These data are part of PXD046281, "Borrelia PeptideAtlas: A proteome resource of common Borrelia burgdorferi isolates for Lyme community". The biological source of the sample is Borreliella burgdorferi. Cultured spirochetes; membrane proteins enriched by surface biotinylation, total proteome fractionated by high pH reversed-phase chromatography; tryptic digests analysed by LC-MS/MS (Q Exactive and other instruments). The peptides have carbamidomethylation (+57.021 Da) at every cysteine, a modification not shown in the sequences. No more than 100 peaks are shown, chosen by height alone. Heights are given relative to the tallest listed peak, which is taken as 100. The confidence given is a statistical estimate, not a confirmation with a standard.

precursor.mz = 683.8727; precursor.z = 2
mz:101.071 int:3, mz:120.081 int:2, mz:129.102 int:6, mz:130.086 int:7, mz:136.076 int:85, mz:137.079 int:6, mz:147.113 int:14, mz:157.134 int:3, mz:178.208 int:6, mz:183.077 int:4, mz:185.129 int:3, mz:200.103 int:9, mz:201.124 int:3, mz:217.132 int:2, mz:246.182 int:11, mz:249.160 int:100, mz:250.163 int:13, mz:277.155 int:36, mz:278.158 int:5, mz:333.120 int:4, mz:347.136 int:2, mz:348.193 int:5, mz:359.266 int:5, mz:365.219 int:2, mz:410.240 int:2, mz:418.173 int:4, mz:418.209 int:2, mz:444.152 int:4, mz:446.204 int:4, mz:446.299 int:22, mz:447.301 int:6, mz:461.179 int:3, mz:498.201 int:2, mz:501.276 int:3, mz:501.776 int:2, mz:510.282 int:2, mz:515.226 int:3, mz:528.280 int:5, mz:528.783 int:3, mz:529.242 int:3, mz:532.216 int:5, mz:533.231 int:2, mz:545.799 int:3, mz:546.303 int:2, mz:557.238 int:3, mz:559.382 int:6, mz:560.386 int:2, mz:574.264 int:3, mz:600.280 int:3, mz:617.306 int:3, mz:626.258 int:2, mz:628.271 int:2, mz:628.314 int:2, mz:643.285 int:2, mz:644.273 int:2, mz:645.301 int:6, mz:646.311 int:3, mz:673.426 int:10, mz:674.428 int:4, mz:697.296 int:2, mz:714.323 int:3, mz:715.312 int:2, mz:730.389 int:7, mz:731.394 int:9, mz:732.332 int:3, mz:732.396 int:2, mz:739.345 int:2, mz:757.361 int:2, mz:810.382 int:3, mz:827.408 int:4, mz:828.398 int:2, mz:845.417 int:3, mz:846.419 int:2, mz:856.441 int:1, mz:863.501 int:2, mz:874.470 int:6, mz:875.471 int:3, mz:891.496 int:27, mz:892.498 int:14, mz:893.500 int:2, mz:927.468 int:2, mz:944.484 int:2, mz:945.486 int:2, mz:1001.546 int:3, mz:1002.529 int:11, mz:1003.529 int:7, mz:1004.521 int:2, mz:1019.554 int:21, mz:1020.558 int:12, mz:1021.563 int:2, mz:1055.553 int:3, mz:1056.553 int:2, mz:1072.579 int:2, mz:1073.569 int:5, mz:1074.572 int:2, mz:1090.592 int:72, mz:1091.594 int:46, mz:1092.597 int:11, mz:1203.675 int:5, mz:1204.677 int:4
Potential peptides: not identified
Observed mass: 1365.731 Da